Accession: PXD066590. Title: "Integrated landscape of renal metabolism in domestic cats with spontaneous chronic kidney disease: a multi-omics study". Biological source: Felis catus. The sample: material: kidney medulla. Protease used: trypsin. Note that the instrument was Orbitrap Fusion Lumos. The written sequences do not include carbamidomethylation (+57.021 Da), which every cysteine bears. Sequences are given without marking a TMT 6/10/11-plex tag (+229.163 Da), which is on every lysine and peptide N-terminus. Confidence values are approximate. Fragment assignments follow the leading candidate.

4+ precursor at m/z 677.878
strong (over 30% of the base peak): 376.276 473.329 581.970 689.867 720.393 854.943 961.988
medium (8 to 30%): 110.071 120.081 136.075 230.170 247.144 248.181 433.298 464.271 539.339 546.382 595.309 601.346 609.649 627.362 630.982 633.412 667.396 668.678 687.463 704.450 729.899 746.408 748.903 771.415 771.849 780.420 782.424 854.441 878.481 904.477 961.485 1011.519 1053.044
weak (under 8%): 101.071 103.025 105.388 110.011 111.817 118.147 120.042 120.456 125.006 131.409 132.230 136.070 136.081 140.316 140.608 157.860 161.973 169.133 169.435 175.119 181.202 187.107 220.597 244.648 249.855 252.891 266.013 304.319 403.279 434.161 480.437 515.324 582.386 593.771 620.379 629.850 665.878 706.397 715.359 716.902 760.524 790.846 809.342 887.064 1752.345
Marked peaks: 376.276 [y1], 473.329 [y2], 687.463 [y4], 464.271 [b2], 595.309 [b3], 627.362 [b7(2+)], 720.393 [b9(2+)], 748.903 [b10(2+)], 854.943 [b12(2+)], 904.477 [b13(2+)], 961.988 [b14(2+)], 1011.519 [b15(2+)], 1053.044 [b16-H2O(2+)], 120.081 [imm F], 230.170 [cleaved tag]
Ranking:
* FSMPGFKGEGPDVDVTLPK, high, 99%
Modifications: only the fixed ones
Elemental formula: C116[13C]12H201N24[15N]3O34S
Matched intensity: 39%
Cleavages seen: 11 of 18
Protein: AHNAK nucleoprotein (AHNAK, A0ABI8ARF9)
Precursor neutral mass: 2707.483 Da